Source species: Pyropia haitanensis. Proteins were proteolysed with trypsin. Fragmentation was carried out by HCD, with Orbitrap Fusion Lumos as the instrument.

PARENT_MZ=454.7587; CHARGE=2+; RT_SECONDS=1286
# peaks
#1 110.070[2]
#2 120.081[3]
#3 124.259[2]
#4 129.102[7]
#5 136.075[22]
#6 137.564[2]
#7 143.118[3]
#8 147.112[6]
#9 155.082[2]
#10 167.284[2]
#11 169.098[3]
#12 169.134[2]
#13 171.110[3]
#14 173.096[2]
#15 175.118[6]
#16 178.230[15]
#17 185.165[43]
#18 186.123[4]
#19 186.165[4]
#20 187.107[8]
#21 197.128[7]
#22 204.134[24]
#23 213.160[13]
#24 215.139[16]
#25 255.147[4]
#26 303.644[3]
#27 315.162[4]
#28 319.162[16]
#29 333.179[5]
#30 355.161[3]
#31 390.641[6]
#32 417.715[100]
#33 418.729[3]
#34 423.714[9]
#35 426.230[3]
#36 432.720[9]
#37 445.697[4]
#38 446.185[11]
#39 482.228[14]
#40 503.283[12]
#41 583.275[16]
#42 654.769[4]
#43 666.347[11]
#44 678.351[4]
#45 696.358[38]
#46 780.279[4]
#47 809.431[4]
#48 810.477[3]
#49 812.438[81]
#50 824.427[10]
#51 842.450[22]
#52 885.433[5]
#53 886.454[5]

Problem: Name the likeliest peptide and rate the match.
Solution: VILTYDGK
Conf.: confident, 99%

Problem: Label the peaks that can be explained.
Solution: 147.112 -> y1+; 204.134 -> y2+; 319.162 -> y3+; 482.228 -> y4+; 583.275 -> y5+; 696.358 -> y6+; 809.431 -> y7+; 213.160 -> b2+; 129.102 -> y1-H2O+; 186.123 -> y2-H2O+; 187.107 -> y2-NH3+; 678.351 -> y6-H2O+; 185.165 -> a2+; 136.075 -> Imm-Y

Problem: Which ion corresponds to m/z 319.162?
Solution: The m/z 319.162 peak is y3+, meaning the last 3 residues (DGK), charge 1+.